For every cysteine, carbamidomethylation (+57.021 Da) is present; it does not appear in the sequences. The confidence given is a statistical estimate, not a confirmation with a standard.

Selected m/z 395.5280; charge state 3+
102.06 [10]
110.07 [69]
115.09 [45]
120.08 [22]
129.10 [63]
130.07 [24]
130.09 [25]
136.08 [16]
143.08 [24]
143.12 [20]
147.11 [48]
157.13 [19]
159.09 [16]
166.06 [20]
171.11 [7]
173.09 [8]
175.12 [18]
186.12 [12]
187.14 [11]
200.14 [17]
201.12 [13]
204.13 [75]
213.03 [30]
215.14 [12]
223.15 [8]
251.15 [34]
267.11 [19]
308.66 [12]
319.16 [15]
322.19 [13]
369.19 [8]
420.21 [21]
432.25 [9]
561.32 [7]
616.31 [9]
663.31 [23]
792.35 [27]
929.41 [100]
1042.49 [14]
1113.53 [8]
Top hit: AAIHEGWTDGK
Reliability: very high, 99%
Modified residues: none | Molecular formula: C52H77N15O17 | Calculated mass: 1183.5622 Da | Matched intensity: 71% | Bond coverage: 9 of 10 | Protein: Alpha-actinin-4 isoform X2 (actn4, A0A8M9QL95) | Position in protein: 412-422 | Observed mass: 1183.562 Da
Matched peaks:
102.06 [10] [E immonium]
110.07 [69] [H immonium]
115.09 [45] [a2]
120.08 [22] [?]
129.10 [63] [y1-H2O]
130.07 [24] [?]
130.09 [25] [y1-NH3]
136.08 [16] [?]
143.08 [24] [b2]
143.12 [20] [?]
147.11 [48] [y1]
157.13 [19] [?]
159.09 [16] [W immonium]
166.06 [20] [?]
171.11 [7] [?]
173.09 [8] [?]
175.12 [18] [?]
186.12 [12] [y2-H2O]
187.14 [11] [?]
200.14 [17] [?]
201.12 [13] [?]
204.13 [75] [y2]
213.03 [30] [?]
215.14 [12] [?]
223.15 [8] [internal IH-CO]
251.15 [34] [internal IH]
267.11 [19] [internal HE]
308.66 [12] [?]
319.16 [15] [y3]
322.19 [13] [internal AIH]
369.19 [8] [?]
420.21 [21] [y4]
432.25 [9] [?]
561.32 [7] [?]
616.31 [9] [?]
663.31 [23] [y6]
792.35 [27] [y7]
929.41 [100] [y8]
1042.49 [14] [y9]
1113.53 [8] [y10]

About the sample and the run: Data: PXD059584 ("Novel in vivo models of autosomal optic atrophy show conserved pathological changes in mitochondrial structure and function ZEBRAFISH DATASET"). Sample source (organism): Danio rerio. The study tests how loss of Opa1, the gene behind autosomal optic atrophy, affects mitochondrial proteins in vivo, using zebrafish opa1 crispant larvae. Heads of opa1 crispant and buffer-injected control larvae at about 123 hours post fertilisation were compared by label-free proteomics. Conditions of this sample: material: larval heads. The peptides result from digestion with trypsin. Spectra were acquired on Q Exactive. Note that fragments of known charge are reported as if singly charged.